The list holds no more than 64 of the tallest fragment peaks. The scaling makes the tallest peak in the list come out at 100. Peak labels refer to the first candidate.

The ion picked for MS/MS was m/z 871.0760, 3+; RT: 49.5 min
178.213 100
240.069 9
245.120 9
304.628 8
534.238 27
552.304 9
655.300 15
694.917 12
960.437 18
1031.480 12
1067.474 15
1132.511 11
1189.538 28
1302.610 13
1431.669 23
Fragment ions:
960.437 y6+
1031.480 y7+
1132.511 y8+
1189.538 y9+
1302.610 y10+
1431.669 y11+
1067.474 b10+
534.238 b10++
655.300 b12++
Ranking:
1) TGVHHYSGNNIELGTAC[Carbamidomethyl]GK[GG]YYR: 90%
Molecular formula: C112H167N35O36S
Calculated mass: 2610.2034 Da
Matched intensity: 52%
Cleavages seen: 7 of 21
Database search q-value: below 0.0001
Protein's organism: Homo sapiens
Precursor neutral mass: 2610.206 Da

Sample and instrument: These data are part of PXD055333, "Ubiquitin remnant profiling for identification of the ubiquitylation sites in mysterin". Sample source (organism): Homo sapiens. Conditions of this sample: strain: HEK293T; material: cells; genotype: mysterin RING finger and ATPase mutant (H4014N/K2426A/K2775A) overexpression; extract: K-ε-GG ubiquitin remnant peptide enrichment. Digest: trypsin. Spectra from Orbitrap Fusion Lumos, fragmentation method HCD.